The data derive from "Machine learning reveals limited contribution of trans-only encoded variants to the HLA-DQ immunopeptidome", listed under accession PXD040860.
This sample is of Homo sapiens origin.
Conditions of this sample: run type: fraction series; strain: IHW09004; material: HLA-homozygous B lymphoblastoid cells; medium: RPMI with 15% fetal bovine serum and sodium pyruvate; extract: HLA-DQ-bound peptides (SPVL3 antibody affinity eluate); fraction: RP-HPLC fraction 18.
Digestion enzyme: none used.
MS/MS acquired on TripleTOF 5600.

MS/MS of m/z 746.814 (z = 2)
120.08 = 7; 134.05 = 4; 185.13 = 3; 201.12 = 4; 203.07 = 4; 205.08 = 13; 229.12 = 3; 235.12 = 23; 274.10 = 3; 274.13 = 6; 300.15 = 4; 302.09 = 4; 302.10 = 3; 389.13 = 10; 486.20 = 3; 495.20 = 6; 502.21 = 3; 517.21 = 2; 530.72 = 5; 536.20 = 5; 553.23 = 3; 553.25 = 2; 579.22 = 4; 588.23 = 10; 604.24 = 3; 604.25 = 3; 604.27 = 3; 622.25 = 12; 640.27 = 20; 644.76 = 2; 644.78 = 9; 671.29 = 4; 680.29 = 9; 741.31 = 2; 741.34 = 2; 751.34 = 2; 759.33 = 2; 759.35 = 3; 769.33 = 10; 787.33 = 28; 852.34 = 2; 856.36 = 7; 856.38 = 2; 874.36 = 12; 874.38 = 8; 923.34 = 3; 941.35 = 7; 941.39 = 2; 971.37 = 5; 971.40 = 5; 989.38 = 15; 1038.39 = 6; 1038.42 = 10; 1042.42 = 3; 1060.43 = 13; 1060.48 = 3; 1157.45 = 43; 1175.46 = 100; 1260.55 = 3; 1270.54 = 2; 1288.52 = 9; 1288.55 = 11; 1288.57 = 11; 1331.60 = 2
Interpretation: HPSSSGSFSDADLAD (firm)
Mods: none | Elemental formula: C61H89N17O27 | Calculated monoisotopic mass: 1491.6114 Da | Bonds covered: 10 of 14 | Source protein: CD99 antigen (CD99, P14209) | Measured neutral mass: 1491.613 Da
Peak identities: 134.05 y1, 205.08 y2, 235.12 b2, 553.23 b6, 640.27 b7, 787.33 b8, 874.38 b9, 989.38 b10, 495.20 b10++, 1060.43 b11, 530.72 b11++, 1175.46 b12, 588.23 b12++, 1288.55 b13, 644.78 b13++, 680.29 b14++, 300.15 y3-H2O, 622.25 b7-H2O, 769.33 b8-H2O, 856.36 b9-H2O, 971.37 b10-H2O, 1042.42 b11-H2O, 1157.45 b12-H2O, 579.22 b12-H2O++, 1270.54 b13-H2O, 671.29 b14-H2O++, 759.35 a8, 1260.55 a13, 185.13 int(LA), 201.12 int(DL-CO), 203.07 int(SD), 229.12 int(DL), 274.10 int(SDA), 302.10 int(DAD), 389.13 int(SDAD), 120.08 immonium F